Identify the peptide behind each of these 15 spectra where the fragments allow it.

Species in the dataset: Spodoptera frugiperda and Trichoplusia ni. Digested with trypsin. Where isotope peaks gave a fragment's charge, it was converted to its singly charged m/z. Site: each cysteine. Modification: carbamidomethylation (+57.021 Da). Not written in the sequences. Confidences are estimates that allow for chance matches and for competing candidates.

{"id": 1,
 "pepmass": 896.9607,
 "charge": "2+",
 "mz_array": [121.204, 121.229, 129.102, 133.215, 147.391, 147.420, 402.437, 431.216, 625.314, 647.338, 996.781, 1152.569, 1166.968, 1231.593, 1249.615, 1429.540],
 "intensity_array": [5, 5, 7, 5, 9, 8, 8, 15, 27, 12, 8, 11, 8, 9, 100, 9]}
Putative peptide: ITTDLPPFFNPATSSGK - 90%
Modified residues: none | Chemical formula: C82H125N19O26 | Share of listed intensity explained: 70% | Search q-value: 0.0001 | Stretches of unproven order: I1-D4, P7-N10, P11-K17
Assigned peaks:
129.102 y1-H2O
431.216 b4
625.314 y12^2+
647.338 y7
1152.569 y11
1249.615 y12

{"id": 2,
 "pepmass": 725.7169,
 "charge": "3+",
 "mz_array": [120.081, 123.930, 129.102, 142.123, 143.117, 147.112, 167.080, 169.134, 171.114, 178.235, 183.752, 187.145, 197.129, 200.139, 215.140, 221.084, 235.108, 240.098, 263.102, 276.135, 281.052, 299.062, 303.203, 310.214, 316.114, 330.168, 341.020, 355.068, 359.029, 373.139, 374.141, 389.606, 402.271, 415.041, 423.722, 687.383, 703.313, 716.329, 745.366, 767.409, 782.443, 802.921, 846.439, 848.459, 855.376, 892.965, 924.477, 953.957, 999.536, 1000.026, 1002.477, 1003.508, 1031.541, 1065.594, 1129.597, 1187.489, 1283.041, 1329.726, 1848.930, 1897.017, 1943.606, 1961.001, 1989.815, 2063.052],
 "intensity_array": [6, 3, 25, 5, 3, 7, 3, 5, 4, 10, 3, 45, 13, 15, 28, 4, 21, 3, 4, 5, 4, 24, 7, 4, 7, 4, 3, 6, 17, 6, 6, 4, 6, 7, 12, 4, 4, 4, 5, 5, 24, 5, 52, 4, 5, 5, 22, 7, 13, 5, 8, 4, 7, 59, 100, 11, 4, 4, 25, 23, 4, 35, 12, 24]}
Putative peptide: ITIDEAGFAKPSVPM(+15.99)EAVGVK - 90%
Modified residues: oxidation on M15 | Chemical formula: C97H159N23O31S | Share of listed intensity explained: 67% | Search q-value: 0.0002 | Stretches of unproven order: D4-K10, P11-V13, P14-A17, G19-V20
Assigned peaks:
120.081 imm(F)
129.102 y1-H2O
143.117 int(AV-CO)
147.112 y1
171.114 int(AV)
187.145 a2
197.129 b2-H2O
200.139 int(AK)
215.140 b2
276.135 int(AGF)
303.203 y3
310.214 b3-H2O
316.114 int(DEA)
330.168 int(TID)
373.139 int(DEAG)
374.141 int(PM(+15.99)E)
402.271 y4
423.722 y8^2+
782.443 y8-CH4SO
846.439 y8
924.477 y18^2+
999.536 y20-CH4SO^2+
1031.541 y20^2+
1065.594 y11-CH4SO
1129.597 y11
1329.726 b13
1897.017 y19-CH4SO
1961.001 y19

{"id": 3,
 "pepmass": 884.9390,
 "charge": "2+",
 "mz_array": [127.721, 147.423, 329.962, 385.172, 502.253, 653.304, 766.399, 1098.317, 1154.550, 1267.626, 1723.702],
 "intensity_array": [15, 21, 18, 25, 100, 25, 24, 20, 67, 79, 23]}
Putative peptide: VDSTVLSAGGDHKPEEK - 60%
Assigned peaks:
385.172 b4-H2O
502.253 b5
1154.550 y11
1267.626 b13

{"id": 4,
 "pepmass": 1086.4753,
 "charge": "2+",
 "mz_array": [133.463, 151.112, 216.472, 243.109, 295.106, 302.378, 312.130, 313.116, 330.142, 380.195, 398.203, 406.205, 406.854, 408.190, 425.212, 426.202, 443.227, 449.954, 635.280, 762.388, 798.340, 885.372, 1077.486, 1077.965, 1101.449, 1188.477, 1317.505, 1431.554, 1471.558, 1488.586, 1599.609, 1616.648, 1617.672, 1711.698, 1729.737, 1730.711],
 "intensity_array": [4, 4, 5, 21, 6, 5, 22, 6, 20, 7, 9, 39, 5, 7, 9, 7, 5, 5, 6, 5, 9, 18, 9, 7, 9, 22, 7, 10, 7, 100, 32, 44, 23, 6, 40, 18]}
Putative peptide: QNSIIQGNESSESYNDGSSR - 99%
Modified residues: none | Chemical formula: C85H134N28O39 | Share of listed intensity explained: 79% | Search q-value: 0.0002 | Stretches of unproven order: Q1-N2, N8-E9, S11-E12, N15-D16, G17-R20
Assigned peaks:
243.109 b2
312.130 b3-H2O
313.116 b3-NH3
330.142 b3
406.205 y4
425.212 b4-H2O
426.202 b4-NH3
443.227 b4
635.280 y6
798.340 y7
885.372 y8
1077.486 prec-H2O^2+
1077.965 prec-NH3^2+
1101.449 y10
1188.477 y11
1431.554 y13
1471.558 y14-NH3
1488.586 y14
1599.609 y15-NH3
1616.648 y15
1729.737 y16

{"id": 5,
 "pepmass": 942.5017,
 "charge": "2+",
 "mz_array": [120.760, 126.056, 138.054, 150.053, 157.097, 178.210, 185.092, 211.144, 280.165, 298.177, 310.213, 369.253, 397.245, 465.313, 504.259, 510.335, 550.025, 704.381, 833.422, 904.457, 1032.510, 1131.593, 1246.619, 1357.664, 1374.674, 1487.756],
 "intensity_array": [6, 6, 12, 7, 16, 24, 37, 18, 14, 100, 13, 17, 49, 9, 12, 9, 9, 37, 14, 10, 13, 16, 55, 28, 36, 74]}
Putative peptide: SPLVLQDVQAETVDEIK - 99%
Modified residues: none | Chemical formula: C82H138N20O30 | Share of listed intensity explained: 86% | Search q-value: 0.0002 | Stretches of unproven order: S1-P2, T12-V13, D14-K17
Assigned peaks:
157.097 a2
185.092 b2
211.144 int(PL)
280.165 b3-H2O
298.177 b3
310.213 int(PLV)
397.245 b4
504.259 y4
510.335 b5
704.381 y6
833.422 y7
904.457 y8
1032.510 y9
1131.593 y10
1246.619 y11
1357.664 y12-NH3
1374.674 y12
1487.756 y13

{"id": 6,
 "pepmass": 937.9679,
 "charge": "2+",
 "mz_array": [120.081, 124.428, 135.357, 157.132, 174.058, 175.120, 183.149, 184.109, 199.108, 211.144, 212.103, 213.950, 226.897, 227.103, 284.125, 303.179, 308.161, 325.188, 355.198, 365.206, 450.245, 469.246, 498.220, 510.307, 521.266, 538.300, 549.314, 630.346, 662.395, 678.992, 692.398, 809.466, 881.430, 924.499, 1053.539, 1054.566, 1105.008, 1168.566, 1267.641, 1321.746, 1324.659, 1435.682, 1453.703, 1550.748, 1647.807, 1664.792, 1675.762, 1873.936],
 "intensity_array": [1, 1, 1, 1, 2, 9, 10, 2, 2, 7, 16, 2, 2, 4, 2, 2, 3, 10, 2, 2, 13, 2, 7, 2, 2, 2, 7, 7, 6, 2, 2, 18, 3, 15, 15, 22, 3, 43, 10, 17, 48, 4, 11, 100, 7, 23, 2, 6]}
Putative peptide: LPNPEGVDEDFLVFQR - 99%
Modified residues: none | Chemical formula: C85H127N21O27 | Share of listed intensity explained: 81% | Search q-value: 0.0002 | Stretches of unproven order: none
Assigned peaks:
120.081 imm(F)
175.120 y1
183.149 a2
184.109 int(PN-CO)
199.108 int(PE-CO)
211.144 b2
212.103 int(PN)
227.103 int(PE)
284.125 int(PEG)
303.179 y2
308.161 b3-NH3
325.188 b3
450.245 y3
498.220 int(PEGVD)
549.314 y4
662.395 y5
809.466 y6
881.430 y15^2+
924.499 y7
1053.539 y8
1168.566 y9
1267.641 y10
1324.659 y11
1435.682 y12-H2O
1453.703 y12
1550.748 y13
1664.792 y14

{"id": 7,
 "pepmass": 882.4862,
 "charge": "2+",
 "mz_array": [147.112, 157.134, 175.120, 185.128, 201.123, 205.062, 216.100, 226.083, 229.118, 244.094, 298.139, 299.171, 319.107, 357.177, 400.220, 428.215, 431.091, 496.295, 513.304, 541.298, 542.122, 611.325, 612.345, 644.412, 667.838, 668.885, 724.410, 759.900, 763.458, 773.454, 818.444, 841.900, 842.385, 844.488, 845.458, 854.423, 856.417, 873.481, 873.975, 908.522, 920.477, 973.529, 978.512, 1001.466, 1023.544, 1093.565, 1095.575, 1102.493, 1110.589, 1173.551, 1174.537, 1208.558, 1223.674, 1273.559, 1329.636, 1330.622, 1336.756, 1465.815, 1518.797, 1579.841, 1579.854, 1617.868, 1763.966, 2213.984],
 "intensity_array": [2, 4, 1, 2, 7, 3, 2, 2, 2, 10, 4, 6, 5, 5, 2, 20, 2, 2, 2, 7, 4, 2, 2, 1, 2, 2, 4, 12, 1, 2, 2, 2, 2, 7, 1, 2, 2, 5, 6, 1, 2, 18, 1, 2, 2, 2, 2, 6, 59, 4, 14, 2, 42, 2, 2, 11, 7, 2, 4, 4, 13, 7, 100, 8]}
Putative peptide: AINEILHEAERLEVK - 99%
Modified residues: none | Chemical formula: C77H130N22O25 | Share of listed intensity explained: 77% | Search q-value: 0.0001 | Stretches of unproven order: A1-I2, R11-E13
Assigned peaks:
147.112 y1
157.134 a2
185.128 b2
201.123 int(EV-CO)
216.100 int(NE-CO)
226.083 int(NE-H2O)
229.118 int(EV)
244.094 int(NE)
299.171 b3
357.177 int(INE)
400.220 a4
428.215 b4
513.304 a5
541.298 b5
612.345 y10^2+
644.412 y5
668.885 y11^2+
724.410 y12-H2O^2+
759.900 b13^2+
773.454 y6
844.488 y7
873.481 prec-H2O^2+
873.975 prec-NH3^2+
920.477 b8
973.529 y8
1093.565 y9-NH3
1110.589 y9
1223.674 y10
1336.756 y11
1465.815 y12
1518.797 b13
1579.841 y13
1617.868 b14
1763.966 prec

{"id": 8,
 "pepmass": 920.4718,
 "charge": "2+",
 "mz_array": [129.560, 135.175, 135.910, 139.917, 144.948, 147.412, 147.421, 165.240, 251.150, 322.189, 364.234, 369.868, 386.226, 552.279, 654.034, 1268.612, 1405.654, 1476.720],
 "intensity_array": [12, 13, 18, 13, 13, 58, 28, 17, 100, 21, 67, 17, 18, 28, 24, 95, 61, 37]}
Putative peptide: LHLAHGTLQTTDDVYR - 90%
Modified residues: none | Chemical formula: C80H126N24O26 | Share of listed intensity explained: 64% | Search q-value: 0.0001 | Stretches of unproven order: L1-H2, G6-D12, D13-R16
Assigned peaks:
251.150 b2
322.189 int(HLA)
364.234 b3
552.279 y4
1268.612 y11
1405.654 y12
1476.720 y13

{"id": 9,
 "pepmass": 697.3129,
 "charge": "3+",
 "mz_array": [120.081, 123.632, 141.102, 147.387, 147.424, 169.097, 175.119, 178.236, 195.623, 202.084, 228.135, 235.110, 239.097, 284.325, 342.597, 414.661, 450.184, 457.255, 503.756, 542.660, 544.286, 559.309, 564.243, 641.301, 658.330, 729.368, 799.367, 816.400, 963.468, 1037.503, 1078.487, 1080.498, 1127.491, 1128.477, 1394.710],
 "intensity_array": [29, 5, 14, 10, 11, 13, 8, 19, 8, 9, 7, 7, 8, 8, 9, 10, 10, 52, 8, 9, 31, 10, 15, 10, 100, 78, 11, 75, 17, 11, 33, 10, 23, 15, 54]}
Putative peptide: APTTDHM(+15.99)EIDFSANSPANR - 99%
Modified residues: oxidation on M7 | Chemical formula: C86H132N26O33S | Share of listed intensity explained: 69% | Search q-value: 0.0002 | Stretches of unproven order: A1-P2, T3-E8, P16-N18
Assigned peaks:
120.081 imm(F)
141.102 a2
169.097 b2
175.119 y1
202.084 int(NS)
235.110 int(FS)
450.184 b8^2+
457.255 y4
544.286 y5
564.243 b10^2+
641.301 y6-NH3
658.330 y6
729.368 y7
799.367 y8-NH3
816.400 y8
963.468 y9
1078.487 y10

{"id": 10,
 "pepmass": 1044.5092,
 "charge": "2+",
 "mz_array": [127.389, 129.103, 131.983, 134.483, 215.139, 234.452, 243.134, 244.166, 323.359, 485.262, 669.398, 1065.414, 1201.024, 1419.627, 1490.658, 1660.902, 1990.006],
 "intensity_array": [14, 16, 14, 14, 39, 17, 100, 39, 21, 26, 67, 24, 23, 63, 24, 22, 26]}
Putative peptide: ELIEIFDCHFDPAKEPK - 90%
Modified residues: only the fixed ones | Chemical formula: C95H142N22O29S | Share of listed intensity explained: 64% | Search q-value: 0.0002 | Stretches of unproven order: E1-L2, I3-E4, I5-D11, P12-E15, P16-K17
Assigned peaks:
129.103 y1-H2O
215.139 a2
243.134 b2
244.166 y2
485.262 b4
669.398 y6
1419.627 b11

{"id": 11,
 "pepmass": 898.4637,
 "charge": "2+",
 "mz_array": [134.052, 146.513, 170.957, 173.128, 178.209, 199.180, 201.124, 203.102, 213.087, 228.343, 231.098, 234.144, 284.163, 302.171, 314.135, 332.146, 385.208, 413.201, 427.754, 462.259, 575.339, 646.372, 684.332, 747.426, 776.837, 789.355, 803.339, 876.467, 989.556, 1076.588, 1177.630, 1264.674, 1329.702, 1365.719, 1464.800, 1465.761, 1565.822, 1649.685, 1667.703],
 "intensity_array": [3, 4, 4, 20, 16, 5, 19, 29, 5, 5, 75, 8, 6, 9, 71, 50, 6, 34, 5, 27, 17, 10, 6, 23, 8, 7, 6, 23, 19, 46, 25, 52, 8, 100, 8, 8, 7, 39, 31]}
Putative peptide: TETVTSTSIETAIDLSK - 99%
Modified residues: none | Chemical formula: C75H130N18O32 | Share of listed intensity explained: 82% | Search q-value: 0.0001 | Stretches of unproven order: T1-E2, D14-L15, S16-K17
Assigned peaks:
173.128 int(TV-CO)
201.124 int(TV)
203.102 a2
213.087 b2-H2O
231.098 b2
234.144 y2
284.163 int(TVT-H2O)
302.171 int(TVT)
314.135 b3-H2O
332.146 b3
413.201 b4-H2O
462.259 y4
575.339 y5
646.372 y6
747.426 y7
789.355 b8-H2O
876.467 y8
989.556 y9
1076.588 y10
1177.630 y11
1264.674 y12
1365.719 y13
1464.800 y14
1565.822 y15

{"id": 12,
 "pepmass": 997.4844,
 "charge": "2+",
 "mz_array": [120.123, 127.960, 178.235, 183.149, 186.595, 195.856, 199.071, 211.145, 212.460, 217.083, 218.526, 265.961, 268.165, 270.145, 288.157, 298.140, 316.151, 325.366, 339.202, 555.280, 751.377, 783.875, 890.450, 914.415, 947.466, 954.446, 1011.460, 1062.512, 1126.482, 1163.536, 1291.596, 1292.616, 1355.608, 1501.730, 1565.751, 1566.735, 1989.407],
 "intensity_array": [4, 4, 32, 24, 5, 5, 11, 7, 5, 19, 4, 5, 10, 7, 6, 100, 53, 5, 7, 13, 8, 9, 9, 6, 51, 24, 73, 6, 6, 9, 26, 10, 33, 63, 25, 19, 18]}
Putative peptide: DTVLPLGATDGPPTMM(+15.99)SFK - 45%; DTVLPLGATDGPPTM(+15.99)MSFK - 40%
The doubt is over which residue is modified.
Assigned peaks under the best match:
183.149 int(LP-CO)
199.071 b2-H2O
211.145 int(LP)
217.083 b2
268.165 int(PLG)
288.157 a3
298.140 b3-H2O
316.151 b3
339.202 int(PLGA)
555.280 int(PLGATD)
890.450 y8-CH4SO
947.466 y9-CH4SO
954.446 y8
1011.460 y9
1126.482 y10
1163.536 y11-CH4SO
1291.596 y13-CH4SO
1355.608 y13
1565.751 y15

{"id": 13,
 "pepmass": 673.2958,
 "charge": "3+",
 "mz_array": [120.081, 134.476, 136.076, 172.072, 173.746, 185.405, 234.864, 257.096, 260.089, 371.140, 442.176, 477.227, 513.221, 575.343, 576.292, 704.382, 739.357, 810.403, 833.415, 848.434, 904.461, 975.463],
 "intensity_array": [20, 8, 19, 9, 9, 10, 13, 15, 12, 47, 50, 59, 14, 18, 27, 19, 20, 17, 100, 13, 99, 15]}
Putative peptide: SGDFGACEAELAAYVAACR - 90%
Modified residues: only the fixed ones | Chemical formula: C84H128N24O30S2 | Share of listed intensity explained: 28% | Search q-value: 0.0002 | Stretches of unproven order: S1-D3, F4-A12, A16-R19
Assigned peaks:
120.081 imm(F)
136.076 imm(Y)
260.089 b3
477.227 y4
576.292 y5
739.357 y6
810.403 y7

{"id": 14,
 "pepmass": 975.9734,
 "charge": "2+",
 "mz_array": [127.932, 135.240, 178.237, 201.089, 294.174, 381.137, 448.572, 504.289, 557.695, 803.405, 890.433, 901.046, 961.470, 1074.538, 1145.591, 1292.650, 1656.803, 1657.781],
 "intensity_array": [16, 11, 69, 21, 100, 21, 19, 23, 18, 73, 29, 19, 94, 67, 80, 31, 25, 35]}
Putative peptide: EAIESEFAIASPSDSNRK - 90%
Modified residues: none | Chemical formula: C82H131N23O32 | Share of listed intensity explained: 56% | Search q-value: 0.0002 | Stretches of unproven order: E1-A2, I3-E6, P12-D14, S15-K18
Assigned peaks:
201.089 b2
504.289 y4
803.405 y7
890.433 y8
961.470 y9
1074.538 y10
1145.591 y11
1292.650 y12

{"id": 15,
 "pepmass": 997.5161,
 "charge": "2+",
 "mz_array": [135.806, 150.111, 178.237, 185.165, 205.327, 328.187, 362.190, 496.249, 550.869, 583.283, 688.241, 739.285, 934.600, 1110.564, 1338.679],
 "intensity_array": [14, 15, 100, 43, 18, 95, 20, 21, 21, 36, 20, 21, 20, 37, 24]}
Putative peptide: IVDLTNDISQAQISYWK - 90%
Modified residues: none | Chemical formula: C90H140N22O29 | Share of listed intensity explained: 51% | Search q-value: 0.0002 | Stretches of unproven order: I1-D3, L4-N6, D7-I8, S9-I13, Y15-K17
Assigned peaks:
185.165 a2
328.187 b3
496.249 y3
583.283 y4
1110.564 y9
1338.679 y11